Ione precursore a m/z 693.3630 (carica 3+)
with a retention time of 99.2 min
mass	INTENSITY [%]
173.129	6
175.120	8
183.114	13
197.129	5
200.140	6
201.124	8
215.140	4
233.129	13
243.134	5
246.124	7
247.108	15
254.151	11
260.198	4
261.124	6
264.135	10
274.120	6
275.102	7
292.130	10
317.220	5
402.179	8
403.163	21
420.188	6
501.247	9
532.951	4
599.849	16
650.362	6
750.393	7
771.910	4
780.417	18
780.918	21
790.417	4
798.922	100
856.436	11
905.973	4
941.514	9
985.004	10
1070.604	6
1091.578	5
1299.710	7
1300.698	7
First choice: QYQVPYTQEALH[Carbamidomethyl]FVGLK [very weak, 30%]; or none of these [moderate, 70%]
Neutral mass: 2077.067 Da
Matched peaks:
403.16 → b3-NH3+
780.92 → y13++ isotope
780.42 → y13++
264.14 → a2+
292.13 → b2+
501.25 → b4-H2O+
402.18 → b3-H2O+
275.10 → b2-NH3+
1299.71 → y11+
1070.60 → y9+
274.12 → b2-H2O+
420.19 → b3+
650.36 → y11++
317.22 → y3+
260.20 → y2+
771.91 → y13-NH3++

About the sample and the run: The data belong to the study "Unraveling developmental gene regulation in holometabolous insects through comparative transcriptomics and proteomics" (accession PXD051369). Source organism: Bombyx mori. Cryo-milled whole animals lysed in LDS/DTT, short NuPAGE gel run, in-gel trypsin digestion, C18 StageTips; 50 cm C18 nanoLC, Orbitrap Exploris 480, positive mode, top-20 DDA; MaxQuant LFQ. The proteins underwent trypsin digestion. Measured on Orbitrap Exploris 480 (HCD).